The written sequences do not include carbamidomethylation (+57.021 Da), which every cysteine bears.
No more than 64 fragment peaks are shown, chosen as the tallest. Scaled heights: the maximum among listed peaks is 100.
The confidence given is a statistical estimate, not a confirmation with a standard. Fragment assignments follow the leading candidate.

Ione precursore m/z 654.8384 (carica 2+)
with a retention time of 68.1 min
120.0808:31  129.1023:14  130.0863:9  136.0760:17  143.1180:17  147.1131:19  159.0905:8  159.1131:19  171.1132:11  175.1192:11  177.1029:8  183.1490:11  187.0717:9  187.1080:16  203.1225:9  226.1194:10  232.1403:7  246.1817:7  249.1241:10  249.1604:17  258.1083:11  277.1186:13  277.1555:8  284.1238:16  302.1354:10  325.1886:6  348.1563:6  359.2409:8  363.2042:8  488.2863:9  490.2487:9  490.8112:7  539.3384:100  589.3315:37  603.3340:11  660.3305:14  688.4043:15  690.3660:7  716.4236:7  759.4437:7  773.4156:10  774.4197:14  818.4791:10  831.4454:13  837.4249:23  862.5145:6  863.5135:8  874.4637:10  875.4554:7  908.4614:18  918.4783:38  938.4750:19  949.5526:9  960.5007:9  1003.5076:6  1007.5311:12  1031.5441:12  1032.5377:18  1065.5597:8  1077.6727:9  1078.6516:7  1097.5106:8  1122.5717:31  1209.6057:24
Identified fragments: y1 at 147.1131 | y2 at 246.1817 | y4 at 490.2487 | y5 at 603.3340 | y6 at 716.4236 | y7 at 831.4454 | y8 at 918.4783 | y9 at 1065.5597 | y10 at 1122.5717 | y11 at 1209.6057 | b2 at 187.1080 | y1-H2O at 129.1023 | y1-NH3 at 130.0863 | b3-H2O at 226.1194 | a2 at 159.1131 | imm F at 120.0808
Best candidate: VSGFSDLIEDVK (prob. 0.99)
Elemental formula: C58H93N13O21
Calculated monoisotopic mass: 1307.6609 Da
Share of listed intensity explained: 29%
Bond coverage: 10 of 11
Source protein: N-chimaerin (Chn1, Q91V57)
Neutral mass: 1307.662 Da
Order taken from the database: E9-D10

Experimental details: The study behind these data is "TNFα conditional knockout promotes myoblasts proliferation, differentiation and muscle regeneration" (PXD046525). Taxonomy: Mus musculus. Sample conditions: material: primary myoblasts; genotype: floxed control (Tnf flox); time: 2 days differentiation; extract: cytoplasmic protein fraction. Cleaved with trypsin. Measured on Orbitrap Exploris 480 (HCD).